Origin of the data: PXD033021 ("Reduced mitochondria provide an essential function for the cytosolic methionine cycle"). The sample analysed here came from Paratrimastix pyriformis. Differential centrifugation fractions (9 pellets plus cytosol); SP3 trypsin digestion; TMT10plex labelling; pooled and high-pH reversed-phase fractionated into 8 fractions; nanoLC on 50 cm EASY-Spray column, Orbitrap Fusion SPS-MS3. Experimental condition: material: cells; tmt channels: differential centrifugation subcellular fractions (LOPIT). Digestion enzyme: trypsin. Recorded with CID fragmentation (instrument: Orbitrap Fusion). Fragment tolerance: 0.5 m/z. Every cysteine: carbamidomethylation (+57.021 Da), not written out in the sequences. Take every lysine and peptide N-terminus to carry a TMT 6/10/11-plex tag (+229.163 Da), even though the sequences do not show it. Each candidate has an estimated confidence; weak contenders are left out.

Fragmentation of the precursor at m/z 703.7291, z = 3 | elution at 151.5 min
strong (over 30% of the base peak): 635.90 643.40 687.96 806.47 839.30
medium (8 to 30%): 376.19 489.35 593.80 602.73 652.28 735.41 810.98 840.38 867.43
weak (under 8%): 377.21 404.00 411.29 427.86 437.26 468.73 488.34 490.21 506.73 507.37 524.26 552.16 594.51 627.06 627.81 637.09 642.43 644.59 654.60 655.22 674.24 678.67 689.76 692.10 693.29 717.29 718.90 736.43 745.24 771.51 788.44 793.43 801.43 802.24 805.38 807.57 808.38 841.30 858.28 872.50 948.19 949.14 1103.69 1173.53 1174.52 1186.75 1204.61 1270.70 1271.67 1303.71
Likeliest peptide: SLLDLTCATVAN[Deamidated]MLK
Assignment confidence: firm, 98%
Also possible: -
Calculated monoisotopic mass: 2108.1627 Da | Mass error: +1.3 ppm | Intensity explained: 56% | Order not fixed by the main ion series: S1-L5, T6-A8, N12-M13
Fragment assignments: b10-H2O++ (643.40); y5 (806.47); b11++ (687.96); y2 (489.35); y4 (735.41); b10++ (652.28); b13++ (810.98); b9-H2O++ (593.80); y1 (376.19); b14++ (867.43); b9++ (602.73); y5 isotope (807.57); y5-H2O (788.44); b5 (771.51); b8 (1103.69); y1 isotope (377.21); b10 (1303.71); y2 isotope (490.21); y4 isotope (736.43); b9 (1204.61)